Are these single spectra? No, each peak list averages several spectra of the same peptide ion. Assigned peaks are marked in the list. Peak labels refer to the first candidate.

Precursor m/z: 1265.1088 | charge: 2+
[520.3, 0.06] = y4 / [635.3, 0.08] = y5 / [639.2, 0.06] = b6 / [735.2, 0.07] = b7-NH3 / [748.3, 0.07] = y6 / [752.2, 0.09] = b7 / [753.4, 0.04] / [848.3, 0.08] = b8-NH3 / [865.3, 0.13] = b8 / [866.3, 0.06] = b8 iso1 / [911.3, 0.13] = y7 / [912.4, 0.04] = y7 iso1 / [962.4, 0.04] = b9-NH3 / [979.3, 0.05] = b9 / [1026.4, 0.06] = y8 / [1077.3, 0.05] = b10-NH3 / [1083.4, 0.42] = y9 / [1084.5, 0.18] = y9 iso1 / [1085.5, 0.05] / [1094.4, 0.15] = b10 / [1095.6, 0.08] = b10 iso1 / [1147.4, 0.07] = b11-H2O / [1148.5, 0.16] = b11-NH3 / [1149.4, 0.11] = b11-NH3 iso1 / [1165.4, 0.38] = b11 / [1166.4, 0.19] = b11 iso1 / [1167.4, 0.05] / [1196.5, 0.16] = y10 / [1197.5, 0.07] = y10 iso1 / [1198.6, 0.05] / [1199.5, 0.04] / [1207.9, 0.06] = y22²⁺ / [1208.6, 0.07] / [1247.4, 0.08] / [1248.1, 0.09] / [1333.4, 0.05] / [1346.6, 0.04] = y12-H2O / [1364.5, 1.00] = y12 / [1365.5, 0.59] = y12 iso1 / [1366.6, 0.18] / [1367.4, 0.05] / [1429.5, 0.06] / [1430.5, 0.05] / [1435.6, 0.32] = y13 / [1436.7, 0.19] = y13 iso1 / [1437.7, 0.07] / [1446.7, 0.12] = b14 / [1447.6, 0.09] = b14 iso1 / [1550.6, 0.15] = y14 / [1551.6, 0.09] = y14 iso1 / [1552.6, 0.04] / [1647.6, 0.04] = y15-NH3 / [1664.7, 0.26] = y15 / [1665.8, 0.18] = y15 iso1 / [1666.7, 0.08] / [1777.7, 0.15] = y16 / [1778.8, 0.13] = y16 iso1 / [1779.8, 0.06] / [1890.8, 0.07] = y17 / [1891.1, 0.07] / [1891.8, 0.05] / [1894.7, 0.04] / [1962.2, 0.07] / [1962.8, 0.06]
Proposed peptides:
1) NPEVQALLNDAPALGDYLDEESR	firm, 99%
Molecular formula: C108H169N29O41 | Monoisotopic mass: 2528.2031 Da | Explained intensity: 82% | Order not fixed by the main ion series: P2-A6, P12-A13, E20-R23

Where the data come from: organism=Escherichia coli. The data were collected using CID fragmentation. MS2 resolution: low (0.5 m/z tolerance).